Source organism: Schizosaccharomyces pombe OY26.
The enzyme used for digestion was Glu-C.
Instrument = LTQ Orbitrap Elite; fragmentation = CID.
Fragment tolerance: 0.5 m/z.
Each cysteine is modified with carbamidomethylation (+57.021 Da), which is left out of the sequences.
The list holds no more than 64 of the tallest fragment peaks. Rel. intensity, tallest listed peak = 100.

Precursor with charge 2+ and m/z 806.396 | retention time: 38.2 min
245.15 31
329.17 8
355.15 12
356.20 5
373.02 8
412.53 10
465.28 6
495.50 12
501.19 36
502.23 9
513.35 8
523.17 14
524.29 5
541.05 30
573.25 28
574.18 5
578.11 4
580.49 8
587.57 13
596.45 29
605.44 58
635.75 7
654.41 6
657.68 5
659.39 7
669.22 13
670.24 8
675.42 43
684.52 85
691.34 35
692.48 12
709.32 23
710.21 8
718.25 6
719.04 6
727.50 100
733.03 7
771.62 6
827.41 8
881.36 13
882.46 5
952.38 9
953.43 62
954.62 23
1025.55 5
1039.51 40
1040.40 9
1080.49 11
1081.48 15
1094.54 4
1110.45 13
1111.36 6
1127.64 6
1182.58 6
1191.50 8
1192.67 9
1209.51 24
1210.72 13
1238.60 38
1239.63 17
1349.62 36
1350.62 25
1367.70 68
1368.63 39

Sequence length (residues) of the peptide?
The peptide has 16 residues.

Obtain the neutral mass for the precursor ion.
The expression (m/z − 1.00728) × 2 evaluates to 1610.777 Da.

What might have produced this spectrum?
SAPSSTKPAPDAKEPE
ID confidence: 99%
Competing matches: none close

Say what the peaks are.
* 727.50 = y_14^2
* 684.52 = b_14^2
* 1367.70 = b_14
* 953.43 = y_9
* 1039.51 = b_11
* 1368.63 = b_14+i
* 1238.60 = b_13
* 1349.62 = b_14-H2O
* 245.15 = y_2
* 573.25 = y_5
* 954.62 = y_9+i
* 1239.63 = b_13+i
* 1081.48 = y_10
* 1110.45 = b_12
* 502.23 = y_4
* 1040.40 = b_11+i
* 827.41 = b_9
* 513.35 = b_6-H2O
* 635.75 = y_12^2
* 733.03 = b_15^2
* 659.39 = b_7
* 1182.58 = y_11
* 1111.36 = b_12+i
* 574.18 = y_5+i